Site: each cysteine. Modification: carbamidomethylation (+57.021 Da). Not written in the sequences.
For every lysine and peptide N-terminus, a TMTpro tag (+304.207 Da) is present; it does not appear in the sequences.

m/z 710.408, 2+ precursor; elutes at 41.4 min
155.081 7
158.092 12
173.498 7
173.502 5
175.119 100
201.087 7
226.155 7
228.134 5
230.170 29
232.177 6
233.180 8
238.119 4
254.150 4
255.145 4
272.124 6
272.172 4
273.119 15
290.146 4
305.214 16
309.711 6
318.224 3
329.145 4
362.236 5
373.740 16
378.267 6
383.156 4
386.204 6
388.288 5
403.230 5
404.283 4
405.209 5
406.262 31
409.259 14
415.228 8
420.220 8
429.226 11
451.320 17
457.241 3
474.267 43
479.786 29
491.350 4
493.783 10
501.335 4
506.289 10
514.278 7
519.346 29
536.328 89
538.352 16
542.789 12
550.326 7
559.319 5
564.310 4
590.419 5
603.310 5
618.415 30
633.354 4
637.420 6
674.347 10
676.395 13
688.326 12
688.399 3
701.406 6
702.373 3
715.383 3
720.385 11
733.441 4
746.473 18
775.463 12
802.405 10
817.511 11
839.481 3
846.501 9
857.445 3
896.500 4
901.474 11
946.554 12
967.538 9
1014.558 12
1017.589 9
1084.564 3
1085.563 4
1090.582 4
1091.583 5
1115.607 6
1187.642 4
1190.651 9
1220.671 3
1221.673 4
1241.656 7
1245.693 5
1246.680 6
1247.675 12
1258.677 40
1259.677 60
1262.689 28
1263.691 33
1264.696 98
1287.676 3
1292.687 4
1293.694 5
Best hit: TLVQAEALDR (confident, 99%)
Modified residues: only the fixed ones; Calculated monoisotopic mass: 1418.8054 Da; Backbone bonds with an ion: 9 of 9; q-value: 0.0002; Species: Rattus norvegicus; Measured neutral mass: 1418.801 Da
Peak identities: {"175.12": "y1", "474.27": "y4", "406.26": "b1", "618.42": "b3", "519.35": "b2", "746.47": "b4", "305.21": "tag ion", "273.12": "y2-NH3", "946.55": "b6", "158.09": "y1-NH3", "1014.56": "y9", "817.51": "b5", "901.47": "y8", "802.41": "y7", "674.35": "y6", "1017.59": "b7", "386.20": "y3-NH3", "701.41": "parent-H2O²⁺", "378.27": "a1", "272.12": "int AEA", "603.31": "y5", "590.42": "a3", "403.23": "y3", "1245.69": "b9", "329.15": "int QAE", "501.34": "b2-H2O", "491.35": "a2", "290.15": "y2", "457.24": "y4-NH3"}

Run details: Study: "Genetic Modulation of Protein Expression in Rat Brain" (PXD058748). The sample was obtained from Rattus norvegicus. Conditions of this sample: material: whole brain. The protease here was trypsin. Spectra were recorded on Orbitrap Fusion using HCD fragmentation.